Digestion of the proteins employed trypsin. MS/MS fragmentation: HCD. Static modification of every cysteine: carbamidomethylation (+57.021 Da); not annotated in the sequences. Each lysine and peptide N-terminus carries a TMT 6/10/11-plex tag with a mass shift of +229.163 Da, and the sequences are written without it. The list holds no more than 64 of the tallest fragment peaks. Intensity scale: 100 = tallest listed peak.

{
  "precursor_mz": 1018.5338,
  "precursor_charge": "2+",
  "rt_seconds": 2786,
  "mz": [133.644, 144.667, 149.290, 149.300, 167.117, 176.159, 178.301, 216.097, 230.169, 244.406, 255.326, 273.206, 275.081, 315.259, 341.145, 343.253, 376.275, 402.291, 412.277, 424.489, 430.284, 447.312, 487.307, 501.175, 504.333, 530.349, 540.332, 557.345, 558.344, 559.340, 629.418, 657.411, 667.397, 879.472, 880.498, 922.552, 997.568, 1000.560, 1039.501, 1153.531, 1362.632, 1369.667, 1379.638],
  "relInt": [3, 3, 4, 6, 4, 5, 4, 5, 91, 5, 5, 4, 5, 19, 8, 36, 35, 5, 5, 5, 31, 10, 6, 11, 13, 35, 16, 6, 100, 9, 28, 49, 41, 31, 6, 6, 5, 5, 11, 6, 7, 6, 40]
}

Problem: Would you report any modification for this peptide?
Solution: No, none.

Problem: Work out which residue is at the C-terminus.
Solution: The residue is lysine (K).

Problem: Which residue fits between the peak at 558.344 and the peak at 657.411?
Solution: The spacing of 99.067 matches valine (V), whose residue mass is 99.068.

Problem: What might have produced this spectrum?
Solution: LSQVPENCPDYQK 99%

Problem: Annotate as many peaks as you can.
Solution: 216.10 [internal SQ], 230.17 [tag ion], 275.08 [internal NC], 315.26 [a1+], 341.15 [internal PEN], 343.25 [b1+], 376.28 [y1+], 402.29 [a2+], 412.28 [b2-H2O+], 430.28 [b2+], 487.31 [y2-NH3+], 501.18 [internal PENC], 504.33 [y2+], 530.35 [a3+], 540.33 [b3-H2O+], 558.34 [b3+], 629.42 [a4+], 657.41 [b4+], 667.40 [y3+], 879.47 [y5+], 1039.50 [y6+], 1369.67 [b10+], 1379.64 [y9+]